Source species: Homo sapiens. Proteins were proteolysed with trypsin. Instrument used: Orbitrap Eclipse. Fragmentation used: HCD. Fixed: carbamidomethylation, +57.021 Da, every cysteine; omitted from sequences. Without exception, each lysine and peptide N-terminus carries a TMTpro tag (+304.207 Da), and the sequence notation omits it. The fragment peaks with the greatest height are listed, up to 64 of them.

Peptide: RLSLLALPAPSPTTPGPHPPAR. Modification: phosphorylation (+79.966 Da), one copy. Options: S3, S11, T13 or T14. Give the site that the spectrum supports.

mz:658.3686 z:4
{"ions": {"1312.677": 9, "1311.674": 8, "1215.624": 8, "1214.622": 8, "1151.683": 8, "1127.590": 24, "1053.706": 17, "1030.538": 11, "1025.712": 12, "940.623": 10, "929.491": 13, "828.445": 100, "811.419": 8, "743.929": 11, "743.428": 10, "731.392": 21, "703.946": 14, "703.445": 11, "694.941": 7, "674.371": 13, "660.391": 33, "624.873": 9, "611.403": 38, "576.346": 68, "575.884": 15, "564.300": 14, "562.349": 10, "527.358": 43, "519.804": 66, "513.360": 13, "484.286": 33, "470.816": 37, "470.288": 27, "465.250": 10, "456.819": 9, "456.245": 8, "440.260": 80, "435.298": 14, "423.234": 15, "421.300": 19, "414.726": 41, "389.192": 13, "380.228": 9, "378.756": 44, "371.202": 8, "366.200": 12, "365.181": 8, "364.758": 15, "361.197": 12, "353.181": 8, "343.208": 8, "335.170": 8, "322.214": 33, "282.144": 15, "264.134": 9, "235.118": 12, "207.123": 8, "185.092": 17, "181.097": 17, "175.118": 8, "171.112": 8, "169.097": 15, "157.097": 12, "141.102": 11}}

The modification must be on S3, not on S11, to fit b5^2 at 484.286, b6^2 at 519.804 and b7^2 at 576.346. Supporting ion data: b5^2 at 484.286, b6^2 at 519.804 and b7^2 at 576.346. Fit: S3, not T13. It is S3, and not T14, that fits b5^2 at 484.286, b6^2 at 519.804 and b7^2 at 576.346. Modified at S3: RLS[+79.9663]LLALPAPSPTTPGPHPPAR.

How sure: 99%
Fragment matches: int. PA-CO at 141.102 | int. PS-CO at 157.097 | int. PA at 169.097 | y1 at 175.118 | int. PS at 185.092 | int. PH-CO at 207.123 | int. PH at 235.118 | int. PSP-H2O at 264.134 | int. PSP at 282.144 | b3-H3PO4^2 at 322.214 | y3 at 343.208 | int. PAPS at 353.181 | y7^2 at 366.200 | b3^2 at 371.202 | b4-H3PO4^2 at 378.756 | int. PGPH at 389.192 | y8^2 at 414.726 | y4-NH3 at 423.234 | b5-H3PO4^2 at 435.298 | y4 at 440.260 | y9-H2O^2 at 456.245 | y9^2 at 465.250 | b6-H3PO4^2 at 470.816 | b5^2 at 484.286 | b6^2 at 519.804 | b7-H3PO4^2 at 527.358 | y11^2 at 564.300 | b8-H3PO4^2 at 575.884 | b7^2 at 576.346 | b9-H3PO4^2 at 611.403 | b8^2 at 624.873 | b9^2 at 660.391 | y6 at 674.371 | b11-H3PO4^2 at 703.445 | b11-H3PO4^2+i at 703.946 | y7 at 731.392 | b11-H2O^2 at 743.428 | b11-H2O^2+i at 743.929 | y8-NH3 at 811.419 | y8 at 828.445 | y9 at 929.491 | b6-H3PO4 at 940.623 | y10 at 1030.538 | b7-H3PO4 at 1053.706 | y11 at 1127.590 | b7 at 1151.683 | y12 at 1214.622 | y12+i at 1215.624 | y13 at 1311.674 | y13+i at 1312.677